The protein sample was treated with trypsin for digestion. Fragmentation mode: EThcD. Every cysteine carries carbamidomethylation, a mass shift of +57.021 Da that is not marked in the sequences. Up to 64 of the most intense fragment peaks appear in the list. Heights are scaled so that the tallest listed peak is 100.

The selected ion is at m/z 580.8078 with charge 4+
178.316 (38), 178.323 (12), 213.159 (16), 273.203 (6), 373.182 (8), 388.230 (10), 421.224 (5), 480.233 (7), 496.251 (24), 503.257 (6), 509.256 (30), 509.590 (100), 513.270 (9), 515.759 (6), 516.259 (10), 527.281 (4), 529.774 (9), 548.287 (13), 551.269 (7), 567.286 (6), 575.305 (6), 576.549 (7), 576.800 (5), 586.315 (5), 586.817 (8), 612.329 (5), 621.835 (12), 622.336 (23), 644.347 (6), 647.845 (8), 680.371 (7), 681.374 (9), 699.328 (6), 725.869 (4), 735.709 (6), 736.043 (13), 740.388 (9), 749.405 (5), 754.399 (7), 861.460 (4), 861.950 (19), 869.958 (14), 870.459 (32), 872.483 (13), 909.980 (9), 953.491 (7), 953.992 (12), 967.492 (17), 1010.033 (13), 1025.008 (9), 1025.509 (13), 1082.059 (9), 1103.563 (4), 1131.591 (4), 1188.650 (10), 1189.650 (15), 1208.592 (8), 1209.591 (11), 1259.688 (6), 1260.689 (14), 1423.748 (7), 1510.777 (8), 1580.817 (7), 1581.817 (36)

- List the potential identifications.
  VRDDEIINAALQAADVGHLSGR (99%)

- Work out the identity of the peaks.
  273.203 (c(2)); 388.230 (c(3)); 421.224 (b(7)^2); 503.257 (c(4)); 576.549 (precursor-17^4); 576.800 (precursor-17^4 iso1); 612.329 (y(12)^2); 647.845 (y(13)^2); 735.709 (z(21)^3); 736.043 (z(21)^3 iso1); 740.388 (y(15)^2); 749.405 (c(14)^2); 909.980 (z(18)^2); 953.491 (c(18)^2); 953.992 (c(18)^2 iso1); 967.492 (z(19)^2); 1010.033 (c(19)^2); 1025.008 (z(20)^2); 1025.509 (z(20)^2 iso1); 1082.059 (c(21)^2)

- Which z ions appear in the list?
  z18, z19, z20 and z21.

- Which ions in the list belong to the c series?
  c2, c3, c4, c14, c18, c19 and c21.